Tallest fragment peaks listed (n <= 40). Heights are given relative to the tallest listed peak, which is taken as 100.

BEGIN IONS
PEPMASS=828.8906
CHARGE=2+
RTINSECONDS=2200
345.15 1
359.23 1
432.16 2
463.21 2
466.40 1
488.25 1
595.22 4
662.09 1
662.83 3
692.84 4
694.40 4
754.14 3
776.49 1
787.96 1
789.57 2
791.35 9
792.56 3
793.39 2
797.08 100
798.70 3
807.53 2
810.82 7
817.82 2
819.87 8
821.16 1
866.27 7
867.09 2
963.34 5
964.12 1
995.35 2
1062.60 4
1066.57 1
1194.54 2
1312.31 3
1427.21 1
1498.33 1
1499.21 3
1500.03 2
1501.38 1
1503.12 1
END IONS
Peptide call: (+229.16)-EEAQM(+15.99)EVEQYR [highly likely, 90%]
Mods: a TMT 6/10/11-plex tag on the N-terminus and oxidation on M5 | Molecular formula: C66[13C]4H110N17[15N]O26S | Mass error: +0.2 ppm | Residues whose order the peaks leave open: E1-E6, E8-R11
Fragment matches: 595.22 y4; 694.40 y5; 963.34 b6; 1062.60 b7; 819.87 p-18^2

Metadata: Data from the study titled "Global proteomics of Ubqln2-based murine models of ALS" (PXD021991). Species in the dataset: Homo sapiens and Mus musculus. Experimental condition: material: hippocampus; tmt channels: Ubqln2 knockout and wild type littermates mixed; method: TMT10-plex SPS-MS3, Orbitrap Fusion; fraction: 4. Proteins were proteolysed with trypsin. Peptides were fragmented with CID. MS2 resolution: low (0.5 m/z tolerance).